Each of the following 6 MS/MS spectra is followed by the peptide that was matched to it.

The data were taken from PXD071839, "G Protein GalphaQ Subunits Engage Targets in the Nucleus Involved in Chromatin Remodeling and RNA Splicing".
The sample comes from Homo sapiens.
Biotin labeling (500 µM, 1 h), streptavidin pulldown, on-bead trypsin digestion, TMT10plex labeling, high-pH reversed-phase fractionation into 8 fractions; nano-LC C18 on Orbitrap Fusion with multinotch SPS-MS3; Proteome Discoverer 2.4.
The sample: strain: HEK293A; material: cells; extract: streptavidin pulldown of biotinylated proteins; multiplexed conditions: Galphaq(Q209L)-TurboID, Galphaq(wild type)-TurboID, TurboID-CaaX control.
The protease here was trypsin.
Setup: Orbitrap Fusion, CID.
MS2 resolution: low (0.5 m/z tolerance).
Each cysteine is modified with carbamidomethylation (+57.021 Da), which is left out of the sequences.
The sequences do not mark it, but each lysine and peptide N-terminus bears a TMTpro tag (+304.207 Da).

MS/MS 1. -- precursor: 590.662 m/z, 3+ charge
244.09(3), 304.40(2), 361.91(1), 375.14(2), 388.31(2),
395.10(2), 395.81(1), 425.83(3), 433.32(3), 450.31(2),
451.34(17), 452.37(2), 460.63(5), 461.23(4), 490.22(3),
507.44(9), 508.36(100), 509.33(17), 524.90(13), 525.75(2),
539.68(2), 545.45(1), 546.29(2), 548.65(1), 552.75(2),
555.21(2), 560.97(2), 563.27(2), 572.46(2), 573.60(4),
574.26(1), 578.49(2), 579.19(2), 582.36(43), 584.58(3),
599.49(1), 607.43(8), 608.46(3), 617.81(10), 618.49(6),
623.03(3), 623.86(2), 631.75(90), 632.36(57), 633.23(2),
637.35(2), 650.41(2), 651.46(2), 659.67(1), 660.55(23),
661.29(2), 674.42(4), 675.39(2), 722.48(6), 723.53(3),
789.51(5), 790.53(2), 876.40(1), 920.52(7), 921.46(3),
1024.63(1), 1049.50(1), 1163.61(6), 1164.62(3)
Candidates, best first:
1) QLQDMQDVGK [99%]
Modifications: only the fixed ones | Molecular formula: C63[13C]14H130N16[15N]4O24S | Calculated monoisotopic mass: 1768.9639 Da | Explained intensity: 71% | Backbone bonds with an ion: 8 of 9 | Neutral mass: 1768.964 Da
Labelled peaks: y3²⁺ (304.40) | y5²⁺ (425.83) | y1 (451.34) | y1 M+1 (452.37) | y2 (508.36) | y2 M+1 (509.33) | b6²⁺ (524.90) | b2 (546.29) | b7²⁺ (582.36) | y3 (607.43) | y3 M+1 (608.46) | b8-H2O²⁺ (623.03) | b8²⁺ (631.75) | b9-H2O²⁺ (651.46) | b9²⁺ or y9-H2O²⁺ (660.55) | b3 (674.42) | b3 M+1 (675.39) | y4 (722.48) | y4 M+1 (723.53) | b4 (789.51) | b4 M+1 (790.53) | b5 (920.52) | b5 M+1 (921.46) | b7 (1163.61) | b7 M+1 (1164.62)

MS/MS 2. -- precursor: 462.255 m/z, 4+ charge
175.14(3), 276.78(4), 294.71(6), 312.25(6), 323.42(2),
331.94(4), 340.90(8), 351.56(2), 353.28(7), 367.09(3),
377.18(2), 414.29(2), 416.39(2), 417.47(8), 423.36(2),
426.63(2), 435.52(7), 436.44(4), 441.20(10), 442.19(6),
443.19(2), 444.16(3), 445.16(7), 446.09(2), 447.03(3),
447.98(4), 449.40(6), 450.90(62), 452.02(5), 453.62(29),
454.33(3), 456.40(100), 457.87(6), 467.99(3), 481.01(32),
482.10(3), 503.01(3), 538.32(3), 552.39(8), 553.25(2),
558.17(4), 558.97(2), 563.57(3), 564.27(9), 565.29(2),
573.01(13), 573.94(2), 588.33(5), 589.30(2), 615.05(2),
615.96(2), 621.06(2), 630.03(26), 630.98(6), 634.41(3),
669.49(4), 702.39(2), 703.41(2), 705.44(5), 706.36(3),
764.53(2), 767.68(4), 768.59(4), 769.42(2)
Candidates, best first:
1) RVEISAPSNFEHR [95%]
Modifications: only the fixed ones | Molecular formula: C74[13C]7H129N23[15N]2O24 | Calculated monoisotopic mass: 1844.9818 Da | Explained intensity: 22% | Backbone bonds with an ion: 6 of 12 | Neutral mass: 1844.991 Da
Labelled peaks: y1 (175.14) | y2 (312.25) | y3 (441.20) | b6²⁺ (481.01) | b8-H2O²⁺ or b8-NH3²⁺ (564.27) | b8²⁺ (573.01) | y4 (588.33) | y4 M+1 (589.30) | b9²⁺ (630.03) | y5 (702.39)

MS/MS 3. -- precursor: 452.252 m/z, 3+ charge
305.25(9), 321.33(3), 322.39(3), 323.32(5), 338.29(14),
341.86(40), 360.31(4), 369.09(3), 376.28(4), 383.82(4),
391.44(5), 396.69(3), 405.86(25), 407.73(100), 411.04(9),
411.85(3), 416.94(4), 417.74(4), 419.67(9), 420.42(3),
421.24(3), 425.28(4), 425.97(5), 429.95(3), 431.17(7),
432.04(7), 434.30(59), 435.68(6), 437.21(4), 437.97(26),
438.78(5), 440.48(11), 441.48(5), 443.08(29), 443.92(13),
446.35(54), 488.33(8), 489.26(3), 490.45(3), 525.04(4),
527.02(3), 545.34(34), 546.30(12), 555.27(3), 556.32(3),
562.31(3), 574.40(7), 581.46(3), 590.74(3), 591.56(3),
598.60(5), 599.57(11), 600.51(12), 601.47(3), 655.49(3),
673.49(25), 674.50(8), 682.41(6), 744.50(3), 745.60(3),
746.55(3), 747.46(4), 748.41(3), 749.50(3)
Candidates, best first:
1) APTVHGGAGGAR [99%]
Modifications: only the fixed ones | Molecular formula: C51[13C]7H96N18[15N]2O17 | Calculated monoisotopic mass: 1353.7438 Da | Explained intensity: 43% | Backbone bonds with an ion: 6 of 11 | Neutral mass: 1353.734 Da
Labelled peaks: y8²⁺ (341.86) | y4 (360.31) | b1 (376.28) | b5²⁺ (405.86) | b6²⁺ (434.30) | prec-H2O³⁺ (446.35) | y6 (488.33) | y6 M+1 (489.26) | y7 (545.34) | y7 M+1 (546.30) | b3 (574.40) | b4-H2O (655.49) | b4 (673.49) | b4 M+1 (674.50) | y8 (682.41)

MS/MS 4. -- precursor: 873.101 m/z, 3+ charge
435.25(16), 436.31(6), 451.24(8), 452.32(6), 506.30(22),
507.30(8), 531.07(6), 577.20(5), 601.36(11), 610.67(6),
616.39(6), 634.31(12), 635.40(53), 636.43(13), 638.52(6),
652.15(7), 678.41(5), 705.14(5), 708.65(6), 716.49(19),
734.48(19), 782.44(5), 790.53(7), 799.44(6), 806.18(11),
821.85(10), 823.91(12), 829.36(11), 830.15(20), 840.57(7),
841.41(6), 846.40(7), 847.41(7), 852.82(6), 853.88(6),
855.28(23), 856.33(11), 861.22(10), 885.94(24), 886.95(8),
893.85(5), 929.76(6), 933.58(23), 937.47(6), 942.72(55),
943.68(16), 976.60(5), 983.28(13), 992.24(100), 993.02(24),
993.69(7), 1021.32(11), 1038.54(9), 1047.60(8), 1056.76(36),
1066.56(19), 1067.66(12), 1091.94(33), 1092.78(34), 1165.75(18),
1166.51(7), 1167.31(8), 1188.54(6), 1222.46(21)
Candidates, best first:
1) FLGSDLESEDDEELVEAFLR [99%]
Modifications: only the fixed ones | Molecular formula: C109[13C]7H178N24[15N]2O42 | Calculated monoisotopic mass: 2616.2767 Da | Explained intensity: 59% | Backbone bonds with an ion: 10 of 19 | Neutral mass: 2616.281 Da
Labelled peaks: y3 (435.25) | y3 M+1 (436.31) | y4 (506.30) | y4 M+1 (507.30) | y5 (635.40) | y5 M+1 (636.43) | y6-H2O (716.49) | y6 (734.48) | b12²⁺ (821.85) | y7 (847.41) | b13²⁺ (885.94) | b14-H2O²⁺ (933.58) | b6 (937.47) | b14²⁺ (942.72) | y8 (976.60) | b15²⁺ (992.24) | a7 (1038.54) | b16-H2O²⁺ (1047.60) | b16²⁺ (1056.76) | b7 (1066.56) | b7 M+1 (1067.66) | b17²⁺ (1091.94) | b18²⁺ (1165.75) | b19²⁺ (1222.46)

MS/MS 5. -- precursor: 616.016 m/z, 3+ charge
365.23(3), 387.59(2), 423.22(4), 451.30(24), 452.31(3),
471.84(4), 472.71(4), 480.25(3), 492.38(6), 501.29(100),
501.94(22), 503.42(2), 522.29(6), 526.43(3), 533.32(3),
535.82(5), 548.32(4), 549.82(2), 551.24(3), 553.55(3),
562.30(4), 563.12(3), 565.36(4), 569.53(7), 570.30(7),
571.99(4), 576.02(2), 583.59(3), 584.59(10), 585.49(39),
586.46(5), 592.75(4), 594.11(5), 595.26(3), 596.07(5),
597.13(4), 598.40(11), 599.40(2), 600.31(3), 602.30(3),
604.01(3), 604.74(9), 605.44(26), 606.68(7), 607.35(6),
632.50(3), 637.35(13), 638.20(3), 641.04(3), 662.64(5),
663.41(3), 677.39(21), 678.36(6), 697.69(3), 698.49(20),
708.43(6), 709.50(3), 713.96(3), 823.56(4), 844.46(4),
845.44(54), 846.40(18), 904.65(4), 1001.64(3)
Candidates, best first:
1) DDAAPAPPVADAK [99%]
Modifications: only the fixed ones | Molecular formula: C69[13C]14H134N16[15N]4O26 | Calculated monoisotopic mass: 1845.0129 Da | Explained intensity: 61% | Backbone bonds with an ion: 7 of 12 | Neutral mass: 1845.026 Da
Labelled peaks: y1 (451.30) | y1 M+1 (452.31) | y7²⁺ (501.29) | y2 (522.29) | y9²⁺ (585.49) | b10²⁺ (605.44) | y3 (637.35) | y3 M+1 (638.20) | b4 (677.39) | b4 M+1 (678.36) | b12²⁺ (698.49) | y4 (708.43) | y4 M+1 (709.50) | y12²⁺ (713.96) | b6 (845.44) | b6 M+1 (846.40) | y7 (1001.64)

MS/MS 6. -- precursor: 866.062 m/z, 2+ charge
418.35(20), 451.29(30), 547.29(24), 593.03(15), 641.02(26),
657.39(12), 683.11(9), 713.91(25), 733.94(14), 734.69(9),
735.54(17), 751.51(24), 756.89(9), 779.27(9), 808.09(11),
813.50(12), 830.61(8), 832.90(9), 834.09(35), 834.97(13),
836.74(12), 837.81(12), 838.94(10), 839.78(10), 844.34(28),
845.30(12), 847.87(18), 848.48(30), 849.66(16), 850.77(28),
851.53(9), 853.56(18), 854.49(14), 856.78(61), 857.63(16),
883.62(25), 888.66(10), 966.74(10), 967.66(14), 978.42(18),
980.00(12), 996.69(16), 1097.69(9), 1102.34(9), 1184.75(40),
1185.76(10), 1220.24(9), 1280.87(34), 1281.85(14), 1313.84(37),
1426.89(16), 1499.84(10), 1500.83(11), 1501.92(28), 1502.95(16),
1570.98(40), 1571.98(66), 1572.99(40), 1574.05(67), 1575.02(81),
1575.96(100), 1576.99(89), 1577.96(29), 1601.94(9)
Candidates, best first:
1) LESTLKK [98%]
Modifications: only the fixed ones | Molecular formula: C60[13C]21H142N12[15N]6O21 | Calculated monoisotopic mass: 1730.1124 Da | Explained intensity: 29% | Backbone bonds with an ion: 6 of 6 | Neutral mass: 1730.109 Da
Labelled peaks: b1 (418.35) | y1 (451.29) | b2 (547.29) | y5²⁺ (593.03) | b6²⁺ (641.02) | y6²⁺ (657.39) | b4 (735.54) | b5 (848.48) | b5 M+1 (849.66) | prec-H2O²⁺ (856.78) | y2 (883.62) | y3 (996.69) | y4 (1097.69) | y5 (1184.75) | y5 M+1 (1185.76) | b6 (1280.87) | b6 M+1 (1281.85) | y6 (1313.84)